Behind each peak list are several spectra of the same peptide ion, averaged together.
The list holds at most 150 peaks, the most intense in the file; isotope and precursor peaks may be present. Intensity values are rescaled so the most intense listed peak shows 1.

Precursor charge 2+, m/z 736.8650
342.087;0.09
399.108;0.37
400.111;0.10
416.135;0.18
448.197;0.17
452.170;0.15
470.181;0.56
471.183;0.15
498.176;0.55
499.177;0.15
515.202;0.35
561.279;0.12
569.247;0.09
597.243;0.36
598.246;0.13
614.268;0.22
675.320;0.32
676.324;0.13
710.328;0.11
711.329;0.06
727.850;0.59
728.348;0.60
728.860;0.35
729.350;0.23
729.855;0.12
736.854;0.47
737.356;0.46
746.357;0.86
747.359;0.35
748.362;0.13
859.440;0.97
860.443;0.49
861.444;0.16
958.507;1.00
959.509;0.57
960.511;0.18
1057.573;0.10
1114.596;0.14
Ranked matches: {"QDDGVVIANIDADK": 0.99}
Modifications: none; Formula: C61H101N17O25; Bonds covered: 8 of 13; Order not fixed by the main ion series: Q1-D3, D11-K14
Ion assignments: 448.197 is y4; 561.279 is y5; 675.320 is y6; 746.357 is y7; 859.440 is y8; 958.507 is y9; 1057.573 is y10; 1114.596 is y11; 416.135 is b4; 515.202 is b5; 614.268 is b6; 342.087 is b3-NH3; 399.108 is b4-NH3; 498.176 is b5-NH3; 597.243 is b6-NH3; 710.328 is b7-NH3; 727.850 is p-H2O²⁺; 736.854 is p²⁺; 400.111 is b4-NH3+i; 499.177 is b5-NH3+i; 598.246 is b6-NH3+i; 676.324 is y6+i; 711.329 is b7-NH3+i; 728.348 is p-H2O²⁺+i; 728.860 is p-H2O²⁺+2i; 729.350 is p-H2O²⁺+3i; 737.356 is p²⁺+i; 747.359 is y7+i; 748.362 is y7+2i; 860.443 is y8+i; 861.444 is y8+2i; 959.509 is y9+i; 960.511 is y9+2i

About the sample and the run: Source organism: Zea mays. Fragmentation was carried out by CID.